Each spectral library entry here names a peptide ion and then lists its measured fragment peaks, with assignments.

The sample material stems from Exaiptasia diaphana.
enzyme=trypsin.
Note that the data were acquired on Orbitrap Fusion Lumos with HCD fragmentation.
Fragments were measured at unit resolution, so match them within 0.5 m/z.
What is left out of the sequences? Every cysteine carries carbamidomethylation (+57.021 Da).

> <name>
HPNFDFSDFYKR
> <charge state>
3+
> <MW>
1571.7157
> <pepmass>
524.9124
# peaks
(110.2, 5)
(120.1, 27) Imm-F
(129.1, 17)
(130.1, 8)
(136.1, 12) Imm-Y
(143.1, 58)
(144.1, 6)
(147.1, 7)
(171.1, 4)
(175.1, 14) y(1)
(183.1, 5)
(185.2, 33)
(186.2, 6)
(187.2, 5)
(199.2, 7)
(200.2, 8)
(201.2, 9)
(211.2, 8)
(212.2, 6)
(213.2, 22)
(214.2, 6)
(215.1, 4)
(217.1, 5)
(228.2, 5)
(234.2, 6)
(235.2, 15) b(2)
(239.2, 4)
(245.1, 5)
(256.2, 63)
(257.2, 12)
(263.2, 4)
(284.2, 16)
(285.3, 5)
(303.2, 5) y(2)
(307.2, 5)
(331.2, 8)
(338.1, 5)
(341.3, 5)
(355.2, 5)
(364.5, 4)
(383.3, 6)
(397.3, 6)
(410.3, 5)
(412.4, 6)
(424.4, 4)
(459.3, 8)
(460.4, 4)
(461.4, 10)
(466.3, 10) y(3)
(474.5, 6)
(479.3, 5)
(480.4, 5)
(482.4, 5)
(488.4, 4)
(490.3, 7)
(493.4, 4)
(496.3, 7) b(4)
(497.4, 6)
(507.3, 7)
(508.2, 6)
(510.6, 4)
(516.2, 6)
(518.9, 9) p-H2O^3
(538.3, 6)
(550.6, 5)
(553.3, 18)
(554.3, 6)
(593.5, 9)
(594.3, 6)
(600.4, 5)
(611.3, 6) b(5)
(612.5, 5)
(613.4, 11) y(4)
(615.1, 6)
(618.6, 5)
(645.2, 5)
(652.5, 23)
(653.4, 12)
(663.1, 5)
(666.5, 8)
(667.5, 5)
(718.4, 6)
(719.2, 5)
(723.4, 28)
(724.4, 11)
(728.5, 8) y(5)
(730.5, 5)
(748.5, 5)
(749.5, 4)
(765.5, 100)
(766.5, 44)
(767.5, 12)
(791.5, 4)
(815.5, 7) y(6)
(816.5, 6)
(836.5, 45)
(837.5, 24)
(878.6, 19)
(879.6, 13)
(935.5, 7)
Posterior probability: 0.99

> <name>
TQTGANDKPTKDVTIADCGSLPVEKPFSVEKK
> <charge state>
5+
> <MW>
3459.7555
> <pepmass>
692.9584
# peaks
(119.1, 22)
(120.1, 20) Imm-F
(129.2, 69) y(1)-H2O
(130.1, 16)
(133.1, 15)
(136.1, 21)
(143.1, 13)
(147.1, 23) y(1)
(159.1, 17)
(169.1, 20)
(173.1, 15)
(175.1, 17)
(186.2, 15)
(187.2, 16)
(193.1, 55)
(195.1, 16)
(197.2, 16)
(201.1, 15)
(215.1, 15)
(230.2, 49) b(2)
(240.1, 19)
(258.1, 19)
(272.2, 27)
(275.2, 16) y(2)
(331.2, 14) b(3)
(430.0, 23)
(441.4, 18)
(454.3, 17)
(491.4, 16)
(515.2, 15)
(537.8, 14)
(560.4, 15)
(580.5, 14)
(587.2, 14)
(588.5, 17)
(590.3, 17) y(5)
(594.2, 18)
(600.1, 14)
(601.2, 19)
(604.3, 15)
(605.5, 14)
(614.4, 15)
(635.6, 17)
(636.6, 16)
(644.5, 100) y(11)^2
(645.5, 29)
(648.5, 15)
(657.5, 20)
(658.2, 15)
(661.2, 18)
(665.6, 16)
(670.5, 13)
(671.7, 17)
(675.4, 19)
(684.1, 27)
(685.0, 20)
(686.9, 18)
(688.4, 22) b(7)
(695.0, 15)
(701.3, 15)
(711.7, 13)
(739.4, 17)
(761.6, 16)
(764.6, 13)
(772.7, 26)
(773.7, 25)
(785.6, 13)
(788.9, 14)
(797.8, 14)
(817.5, 16) y(7)-NH3
(827.6, 17)
(834.5, 45) y(7)
(835.5, 23) y(7) iso1
(836.4, 14)
(848.5, 13)
(852.6, 25)
(853.7, 20)
(854.8, 19)
(859.5, 16)
(866.8, 23)
(867.7, 17)
(875.8, 72)
(876.7, 36)
(878.7, 14)
(882.6, 13)
(889.6, 15)
(894.8, 14)
(901.8, 14)
(910.5, 15) y(16)^2
(911.2, 19)
(940.2, 23)
(945.8, 19)
(946.6, 21)
(962.7, 19) y(8)
(990.5, 16)
(1013.7, 17)
(1091.6, 23) y(9)
(1115.7, 21)
(1287.9, 23) y(11)
(1288.8, 16) y(11) iso1
Posterior probability: 0.99

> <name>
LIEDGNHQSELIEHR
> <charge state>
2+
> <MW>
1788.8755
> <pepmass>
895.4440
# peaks
(120.1, 12)
(126.1, 11)
(129.2, 29)
(138.0, 12)
(147.1, 9)
(175.1, 40) y(1)
(199.2, 45) a(2)
(204.0, 14)
(227.2, 22) b(2)
(240.2, 11)
(243.2, 10)
(249.1, 12)
(258.2, 15)
(266.2, 9)
(276.1, 14)
(277.2, 13)
(294.3, 10)
(295.2, 9)
(312.2, 78) y(2)
(405.2, 10)
(420.3, 10)
(424.2, 11) y(3)-NH3
(441.2, 39) y(3)
(507.3, 16)
(523.4, 9)
(535.3, 11)
(544.4, 10)
(554.3, 27) y(4)
(564.3, 9)
(574.9, 31) y(9)^2
(615.3, 11)
(631.9, 11) y(10)^2
(634.1, 9)
(635.3, 10)
(650.4, 11) y(5)-NH3
(652.1, 26)
(660.5, 40) y(11)^2
(662.3, 10)
(664.3, 11)
(666.2, 10)
(667.4, 28) y(5)
(681.4, 12)
(708.5, 10)
(716.4, 10)
(717.8, 15)
(718.5, 11)
(719.4, 9)
(734.4, 10)
(737.4, 14)
(738.5, 10)
(751.4, 20)
(752.5, 9)
(764.8, 11)
(767.4, 9)
(773.7, 36)
(774.5, 15)
(778.6, 9)
(779.5, 22) b(7)
(782.6, 43) y(13)^2
(796.5, 27) y(6)
(797.6, 14) y(6) iso1
(808.6, 17)
(823.7, 11)
(830.7, 14)
(831.4, 17)
(839.2, 22) y(14)^2
(843.2, 41)
(856.7, 9)
(858.5, 11)
(869.0, 10)
(877.6, 25)
(878.5, 31)
(879.5, 25)
(880.5, 9)
(883.5, 100) y(7)
(884.5, 31) y(7) iso1
(885.8, 10)
(886.8, 55) p-H2O^2
(887.5, 21)
(907.5, 18) b(8)
(908.4, 10) b(8) iso1
(941.7, 10)
(976.4, 10) b(9)-H2O
(980.6, 17)
(984.6, 18)
(993.6, 18) y(8)-H2O
(994.5, 31) b(9)
(995.5, 10) b(9) iso1
(1011.6, 81) y(8)
(1012.6, 32) y(8) iso1
(1091.5, 10)
(1105.9, 11)
(1121.6, 11)
(1123.6, 18) b(10)
(1148.6, 36) y(9)
(1149.7, 17) y(9) iso1
(1236.7, 12) b(11)
(1319.7, 12) y(11)
(1320.8, 10) y(11) iso1
(1349.7, 10) b(12)
Posterior probability: 0.99

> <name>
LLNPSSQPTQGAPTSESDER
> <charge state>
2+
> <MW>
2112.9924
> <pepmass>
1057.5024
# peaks
(126.1, 9)
(129.1, 3)
(157.2, 3) y(1)-H2O
(168.1, 4)
(175.0, 9) y(1)
(185.1, 8)
(199.2, 15) a(2)
(204.1, 5)
(212.2, 10)
(216.1, 4)
(227.2, 19) b(2)
(228.3, 8)
(254.1, 4)
(271.2, 4)
(272.2, 4)
(289.2, 8)
(293.2, 5)
(299.2, 3)
(304.3, 38) y(2)
(305.1, 4)
(309.2, 5)
(311.2, 7)
(327.2, 7)
(341.4, 12) b(3)
(350.1, 5)
(367.3, 4)
(368.2, 5)
(372.3, 5)
(382.3, 10)
(400.3, 19)
(401.2, 5)
(403.3, 5)
(416.2, 3)
(438.2, 5) b(4)
(455.2, 5)
(478.4, 5)
(495.3, 6)
(496.3, 8)
(497.3, 6)
(506.3, 14) y(4)
(507.3, 4)
(514.3, 10)
(525.3, 4) b(5)
(566.4, 4)
(609.5, 3)
(610.4, 5)
(617.3, 5) y(5)-H2O
(626.4, 4)
(627.3, 5)
(629.3, 4)
(630.4, 4)
(635.4, 8) y(5)
(642.5, 3)
(678.6, 4)
(687.8, 5)
(688.5, 7)
(695.7, 4)
(705.4, 4) y(6)-NH3
(712.7, 4)
(722.4, 16) y(6)
(723.4, 6)
(740.4, 12) b(7)
(742.9, 6)
(783.5, 3)
(812.4, 4)
(823.5, 4) y(7)
(854.4, 3)
(860.7, 4)
(869.5, 3)
(876.7, 4)
(878.7, 9) y(17)-H2O^2
(879.4, 4)
(887.6, 32) y(17)^2
(902.5, 7) y(8)-H2O
(903.4, 6)
(911.6, 10)
(920.5, 85) y(8)
(921.4, 31) y(8) iso1
(991.5, 13) y(9)
(992.5, 5) y(9) iso1
(993.6, 4)
(1039.6, 6)
(1048.5, 54)
(1049.5, 22)
(1071.4, 5)
(1158.5, 4) y(11)-H2O
(1159.6, 13) y(11)-NH3
(1160.6, 4) y(11)-NH3 iso1
(1176.7, 11) b(12)-H2O or y(11)
(1177.6, 6)
(1277.6, 10) y(12)
(1278.6, 5) y(12) iso1
(1356.7, 8) y(13)-H2O
(1357.7, 8)
(1374.7, 100) y(13)
(1375.7, 59) y(13) iso1
(1376.7, 4)
(1502.7, 3) y(14)
(1589.7, 3) y(15)
(1774.0, 4) y(17)
Posterior probability: 0.99